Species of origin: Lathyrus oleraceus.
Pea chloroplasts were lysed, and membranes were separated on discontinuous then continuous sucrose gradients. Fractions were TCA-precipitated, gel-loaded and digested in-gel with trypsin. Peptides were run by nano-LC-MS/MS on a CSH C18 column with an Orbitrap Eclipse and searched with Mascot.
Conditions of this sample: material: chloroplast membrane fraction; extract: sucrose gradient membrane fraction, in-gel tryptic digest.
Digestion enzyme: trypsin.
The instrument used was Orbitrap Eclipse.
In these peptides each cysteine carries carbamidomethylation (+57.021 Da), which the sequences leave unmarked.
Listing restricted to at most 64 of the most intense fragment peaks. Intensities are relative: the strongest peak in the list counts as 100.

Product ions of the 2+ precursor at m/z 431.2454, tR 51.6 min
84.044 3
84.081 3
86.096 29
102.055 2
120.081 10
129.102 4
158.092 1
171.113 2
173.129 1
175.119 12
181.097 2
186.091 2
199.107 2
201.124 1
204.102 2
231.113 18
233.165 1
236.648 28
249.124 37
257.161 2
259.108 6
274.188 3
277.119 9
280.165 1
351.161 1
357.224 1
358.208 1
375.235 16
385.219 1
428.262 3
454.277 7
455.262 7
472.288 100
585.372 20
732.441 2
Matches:
- EFLPTVR | 0.99
Modifications: none
Formula: C40H64N10O11
Calculated monoisotopic mass: 860.4756 Da
Intensity explained: 89%
Bond coverage: 6 of 6
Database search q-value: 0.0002
From protein: Fructokinase-like 1 (KIW84_076637, A0A9D5A3R4)
Peak assignments:
y4	472.288
a2	249.124
immonium L/I	86.096
y4²⁺	236.648
y5	585.372
y3	375.235
y1	175.119
immonium F	120.081
b2	277.119
y4-NH3	455.262
y4-H2O	454.277
b2-H2O	259.108
y2	274.188
immonium E-H2O	84.044
y2-NH3	257.161
a1	102.055
int(PT-CO)	171.113
int(PT)	199.107
y6	732.441
int(PT-H2O)	181.097
y1-NH3	158.092
int(TV)	201.124
y3-NH3	358.208
int(TV-CO)	173.129
y3-H2O	357.224